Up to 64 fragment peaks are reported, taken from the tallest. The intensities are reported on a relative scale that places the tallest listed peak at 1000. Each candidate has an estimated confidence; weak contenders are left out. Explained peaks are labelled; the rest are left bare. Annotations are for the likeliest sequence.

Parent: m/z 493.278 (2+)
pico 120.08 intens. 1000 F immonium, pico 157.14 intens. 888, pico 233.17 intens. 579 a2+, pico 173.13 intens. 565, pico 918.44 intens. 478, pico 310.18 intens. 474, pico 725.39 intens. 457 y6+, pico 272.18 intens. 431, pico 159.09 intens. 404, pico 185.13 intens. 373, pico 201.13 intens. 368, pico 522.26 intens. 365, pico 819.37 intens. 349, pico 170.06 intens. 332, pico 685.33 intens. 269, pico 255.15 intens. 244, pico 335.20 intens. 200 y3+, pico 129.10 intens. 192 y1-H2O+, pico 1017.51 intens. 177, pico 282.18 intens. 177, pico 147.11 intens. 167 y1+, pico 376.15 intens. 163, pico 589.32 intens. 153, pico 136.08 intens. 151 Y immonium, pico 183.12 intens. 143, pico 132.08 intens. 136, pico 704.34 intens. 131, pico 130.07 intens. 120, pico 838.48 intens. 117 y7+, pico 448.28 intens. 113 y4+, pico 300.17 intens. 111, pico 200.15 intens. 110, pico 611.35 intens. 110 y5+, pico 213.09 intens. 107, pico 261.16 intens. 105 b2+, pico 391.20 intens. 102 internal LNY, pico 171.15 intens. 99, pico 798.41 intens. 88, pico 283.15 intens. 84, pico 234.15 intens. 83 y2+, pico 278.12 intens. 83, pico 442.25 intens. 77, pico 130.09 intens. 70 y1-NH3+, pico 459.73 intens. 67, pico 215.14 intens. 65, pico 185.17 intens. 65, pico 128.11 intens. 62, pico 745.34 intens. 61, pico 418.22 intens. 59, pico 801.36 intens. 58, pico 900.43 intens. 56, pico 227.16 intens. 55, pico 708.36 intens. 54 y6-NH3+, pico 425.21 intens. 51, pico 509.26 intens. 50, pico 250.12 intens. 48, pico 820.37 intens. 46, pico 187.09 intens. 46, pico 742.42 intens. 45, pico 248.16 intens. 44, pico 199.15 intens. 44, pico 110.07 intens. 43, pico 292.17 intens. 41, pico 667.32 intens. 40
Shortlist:
* FLNYLTSK [99%]
Mods: none
Monoisotopic mass: 984.5280 Da
Backbone bonds with an ion: 7 of 7
Likely also present: WLYPDYK (2+, m/z 492.75): y2+ 310.18, y3+ 425.21, y4+ 522.26, y5+ 685.33, y6+ 798.41

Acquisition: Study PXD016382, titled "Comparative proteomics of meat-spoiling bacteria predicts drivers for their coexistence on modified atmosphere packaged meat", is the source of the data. The sample: material: bacterial cells; medium: meat simulation medium; time: exponential growth phase. Enzyme: trypsin. Mass spectrometer Q Exactive HF-X, fragmentation HCD.